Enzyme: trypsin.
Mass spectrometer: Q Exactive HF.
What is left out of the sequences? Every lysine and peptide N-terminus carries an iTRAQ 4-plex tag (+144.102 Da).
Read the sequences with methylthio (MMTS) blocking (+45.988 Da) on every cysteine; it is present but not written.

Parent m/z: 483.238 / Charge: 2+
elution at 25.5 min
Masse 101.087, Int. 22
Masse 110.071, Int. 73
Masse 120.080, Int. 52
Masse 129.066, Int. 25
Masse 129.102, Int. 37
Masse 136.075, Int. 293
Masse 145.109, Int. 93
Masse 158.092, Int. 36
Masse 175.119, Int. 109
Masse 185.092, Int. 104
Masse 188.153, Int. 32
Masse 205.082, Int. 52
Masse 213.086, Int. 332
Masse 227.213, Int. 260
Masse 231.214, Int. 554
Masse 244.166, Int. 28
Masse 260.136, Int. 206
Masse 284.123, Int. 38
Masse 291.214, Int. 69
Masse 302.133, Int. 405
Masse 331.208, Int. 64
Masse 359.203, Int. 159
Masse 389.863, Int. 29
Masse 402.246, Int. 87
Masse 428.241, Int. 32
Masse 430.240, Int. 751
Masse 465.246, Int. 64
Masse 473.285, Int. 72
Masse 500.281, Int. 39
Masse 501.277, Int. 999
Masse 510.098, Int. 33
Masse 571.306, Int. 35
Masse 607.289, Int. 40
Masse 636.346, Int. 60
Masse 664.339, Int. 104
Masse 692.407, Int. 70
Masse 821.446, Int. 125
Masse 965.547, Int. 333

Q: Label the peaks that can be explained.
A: 205.082: y2 +DA, 302.133: y3 +P, 260.136: b1 +D, 359.203: b2 +V, 430.240: b3 +A, 501.277: b4 +A, 664.339: b5 +Y, 284.123: y3-H2O, 331.208: a2, 402.246: a3, 473.285: a4, 636.346: a5, 185.092: int(PD-CO), 213.086: int(PD), 136.075: immonium Y, 145.109: intact tag

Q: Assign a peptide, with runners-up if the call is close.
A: DVAAYPDA
Confidence: 99%